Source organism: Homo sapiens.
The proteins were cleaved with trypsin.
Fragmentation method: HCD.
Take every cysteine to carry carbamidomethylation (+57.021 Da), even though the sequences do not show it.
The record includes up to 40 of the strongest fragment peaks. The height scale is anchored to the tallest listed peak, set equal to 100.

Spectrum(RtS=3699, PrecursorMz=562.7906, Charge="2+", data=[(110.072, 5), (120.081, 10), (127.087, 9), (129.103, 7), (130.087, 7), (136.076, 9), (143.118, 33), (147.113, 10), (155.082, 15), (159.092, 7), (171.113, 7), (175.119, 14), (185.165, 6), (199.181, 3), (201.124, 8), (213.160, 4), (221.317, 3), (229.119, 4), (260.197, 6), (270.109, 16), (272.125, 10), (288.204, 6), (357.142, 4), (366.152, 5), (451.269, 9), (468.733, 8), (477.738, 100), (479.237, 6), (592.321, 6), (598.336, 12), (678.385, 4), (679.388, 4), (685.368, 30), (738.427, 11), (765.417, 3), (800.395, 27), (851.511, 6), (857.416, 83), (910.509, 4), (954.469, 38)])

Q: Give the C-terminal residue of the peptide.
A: Arginine, i.e. R.

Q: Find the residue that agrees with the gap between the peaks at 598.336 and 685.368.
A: Between the peaks lies a gap of 87.032, matching serine (S), for which the residue mass is 87.032.

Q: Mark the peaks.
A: y1 = 175.119 | y2 = 288.204 | y3 = 451.269 | y4 = 598.336 | y5 = 685.368 | y6 = 800.395 | y7 = 857.416 | y8 = 954.469 | y8++ = 477.738 | b2 = 171.113 | y8-H2O++ = 468.733 | a2 = 143.118 | internal-PG-CO = 127.087 | internal-PG = 155.082 | internal-PGD = 270.109 | internal-PGDS = 357.142 | imm F = 120.081 | imm Y = 136.076

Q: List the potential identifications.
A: GLPGDSFYIR
How sure: 99%

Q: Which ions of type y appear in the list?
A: y1, y2, y3, y4, y5, y6, y7 and y8.

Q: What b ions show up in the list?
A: b2.

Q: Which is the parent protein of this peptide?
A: Disks large homolog 5 (DLG5, Q8TDM6), residues 1590 to 1599.